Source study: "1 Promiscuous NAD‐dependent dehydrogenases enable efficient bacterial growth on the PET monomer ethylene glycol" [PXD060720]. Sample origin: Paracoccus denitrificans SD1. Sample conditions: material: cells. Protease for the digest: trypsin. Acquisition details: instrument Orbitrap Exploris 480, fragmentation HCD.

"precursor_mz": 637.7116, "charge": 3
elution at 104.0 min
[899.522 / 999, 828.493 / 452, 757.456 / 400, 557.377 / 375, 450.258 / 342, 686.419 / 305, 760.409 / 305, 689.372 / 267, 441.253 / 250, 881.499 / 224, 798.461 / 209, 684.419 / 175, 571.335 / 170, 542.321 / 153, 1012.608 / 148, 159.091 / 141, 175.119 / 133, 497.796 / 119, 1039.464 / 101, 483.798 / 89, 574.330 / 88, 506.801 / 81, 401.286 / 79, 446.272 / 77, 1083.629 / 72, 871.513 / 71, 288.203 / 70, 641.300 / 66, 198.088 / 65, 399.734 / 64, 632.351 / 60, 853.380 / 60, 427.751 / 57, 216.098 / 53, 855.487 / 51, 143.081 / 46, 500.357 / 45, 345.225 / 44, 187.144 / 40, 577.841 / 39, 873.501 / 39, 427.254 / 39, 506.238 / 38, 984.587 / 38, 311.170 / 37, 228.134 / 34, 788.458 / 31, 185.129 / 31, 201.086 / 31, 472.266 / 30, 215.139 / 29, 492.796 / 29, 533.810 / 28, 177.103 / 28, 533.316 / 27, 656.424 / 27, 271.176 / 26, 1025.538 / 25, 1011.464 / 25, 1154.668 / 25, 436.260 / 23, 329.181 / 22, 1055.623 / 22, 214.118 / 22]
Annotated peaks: {"175.119": "y1", "288.203": "y2", "401.286": "y3", "500.357": "y4", "557.377": "y5", "686.419": "y6", "757.456": "y7", "828.493": "y8", "472.266": "b4", "571.335": "b5", "684.419": "b6", "798.461": "b7", "399.734": "b7++", "450.258": "b8++", "506.801": "b9++", "1083.629": "b10", "542.321": "b10++", "1154.668": "b11", "577.841": "b11++", "271.176": "y2-NH3", "881.499": "b8-H2O", "441.253": "b8-H2O++", "497.796": "b9-H2O++", "533.316": "b10-H2O++", "533.810": "b10-NH3++", "656.424": "a6", "143.081": "internal AA", "185.129": "internal LA", "187.144": "internal TL-CO", "201.086": "internal AE", "214.118": "internal AAA", "215.139": "internal TL", "228.134": "internal LN", "311.170": "internal LNT-H2O", "329.181": "internal LNT"}
Peptide: RPFAVLNTLAAAEGVLIR, probability 99%
Formula: C87H147N25O23
Calculated monoisotopic mass: 1910.1102 Da
Precursor error: +1.5 ppm
Backbone bonds with an ion: 14 of 17
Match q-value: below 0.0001
Organism: Paracoccus denitrificans
Probably mixed in: TGGVFIHIAEVTLGTIQR (3+, m/z 638.02): b3 216.098, y5 574.330, y7 788.458, b10 1025.538